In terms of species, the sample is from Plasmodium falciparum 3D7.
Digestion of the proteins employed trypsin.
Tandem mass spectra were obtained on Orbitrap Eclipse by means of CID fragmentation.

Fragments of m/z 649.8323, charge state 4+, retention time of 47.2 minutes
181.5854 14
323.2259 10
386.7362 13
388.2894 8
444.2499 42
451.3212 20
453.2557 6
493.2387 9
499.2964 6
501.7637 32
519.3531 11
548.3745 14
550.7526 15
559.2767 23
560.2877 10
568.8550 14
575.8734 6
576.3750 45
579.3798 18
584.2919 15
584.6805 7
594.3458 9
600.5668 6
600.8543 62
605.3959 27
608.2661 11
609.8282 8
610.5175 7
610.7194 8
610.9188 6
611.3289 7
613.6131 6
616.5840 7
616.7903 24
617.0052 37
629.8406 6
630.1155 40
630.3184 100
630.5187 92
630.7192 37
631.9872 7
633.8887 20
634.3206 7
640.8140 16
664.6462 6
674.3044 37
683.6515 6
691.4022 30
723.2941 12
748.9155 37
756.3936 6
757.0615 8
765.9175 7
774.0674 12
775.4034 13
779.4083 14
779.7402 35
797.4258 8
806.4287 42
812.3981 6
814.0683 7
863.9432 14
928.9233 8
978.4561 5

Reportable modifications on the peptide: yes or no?
Yes, the peptide is modified: a TMTpro tag on the N-terminus, phosphorylation on S4, a TMTpro tag on K11 and a TMTpro tag on K14.

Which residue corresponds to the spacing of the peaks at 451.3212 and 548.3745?
The two peaks differ by 97.0533; this matches proline (P), residue mass 97.0528.

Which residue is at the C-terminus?
The residue is lysine (K).

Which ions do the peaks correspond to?
y1 at 451.3212, y2 at 548.3745, y3 at 605.3959, y4++ at 519.3531, y5++ at 576.3750, y6++ at 633.8887, y7++ at 691.4022, y8++ at 748.9155, y9++ at 806.4287, y10++ at 863.9432, b5++ at 493.2387, b6++ at 550.7526, b7++ at 608.2661, b9++ at 723.2941, b11+++ at 664.6462, b12+++ at 683.6515, y9-H2O++ at 797.4258, b4-H3PO4++ at 386.7362, b5-H3PO4++ at 444.2499, b6-H3PO4++ at 501.7637, b7-H3PO4++ at 559.2767, b8-H3PO4++ at 616.7903, b9-H3PO4++ at 674.3044

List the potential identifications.
[TMTpro]-REIS[Phospho]DDDDDNK[TMTpro]GPK[TMTpro] [0.99]

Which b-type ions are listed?
b5, b6, b7, b9, b11 and b12.

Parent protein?
Uncharacterized protein (PF3D7_1419600, Q8ILQ4), residues 402 to 415.